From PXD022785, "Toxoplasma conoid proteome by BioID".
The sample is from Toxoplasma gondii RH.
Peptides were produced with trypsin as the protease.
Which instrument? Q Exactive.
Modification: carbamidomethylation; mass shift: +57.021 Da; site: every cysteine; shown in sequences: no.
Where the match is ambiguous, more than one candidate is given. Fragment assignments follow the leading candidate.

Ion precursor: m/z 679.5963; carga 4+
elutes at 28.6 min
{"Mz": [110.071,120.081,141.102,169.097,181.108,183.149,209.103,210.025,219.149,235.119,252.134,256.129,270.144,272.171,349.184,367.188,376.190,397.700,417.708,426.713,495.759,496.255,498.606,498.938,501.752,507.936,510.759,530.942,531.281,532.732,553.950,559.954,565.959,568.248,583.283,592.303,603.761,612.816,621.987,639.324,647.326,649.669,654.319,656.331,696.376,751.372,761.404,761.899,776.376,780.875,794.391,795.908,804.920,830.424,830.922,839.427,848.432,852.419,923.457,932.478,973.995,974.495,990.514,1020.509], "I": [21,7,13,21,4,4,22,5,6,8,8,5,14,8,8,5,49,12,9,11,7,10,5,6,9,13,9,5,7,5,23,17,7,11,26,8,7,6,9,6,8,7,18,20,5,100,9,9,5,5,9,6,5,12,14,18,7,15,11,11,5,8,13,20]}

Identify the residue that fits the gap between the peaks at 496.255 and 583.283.
gap=87.028; residue=serine (S); residue mass=87.032

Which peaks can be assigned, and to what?
y3+ +SSR 349.184
y4+ +F 496.255
y5+ +S 583.283
y6+ +A 654.319
y7+ +P 751.372
y7++ 376.190
y8+ +T 852.419
y8++ 426.713
y9+ +A 923.457
y10+ +P 1020.509
y10++ 510.759
b2+ +HA 209.103
b7+ 794.391
b7++ 397.700
b9+ +PV 990.514
b9++ 495.759
b11++ +PH 612.816
b12++ +S 656.331
b14++ +PL 761.404
b14+++ 507.936
b15++ +S 804.920
b16++ +S 848.432
b16+++ 565.959
b18++ +PA 932.478
b18+++ 621.987
y7-H2O++ 367.188
y8-H2O++ 417.708
y10-H2O++ 501.752
b6-H2O+ 639.324
b7-H2O+ 776.376
b12-H2O++ 647.326
b15-H2O++ 795.908
b16-H2O++ 839.427
b19-H2O++ 973.995
a2+ 181.108
internal-PA-CO 141.102
internal-PA 169.097
internal-HP 235.119
internal-PAT-H2O 252.134
internal-SPA 256.129
internal-PAT 270.144
imm(H) 110.071
imm(F) 120.081
b14++ isotope 761.899
b19-H2O++ isotope 974.495

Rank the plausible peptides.
1. HATFLSHPVPHSPLSSPATPASFSSR (99%)

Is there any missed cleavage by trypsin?
There are none.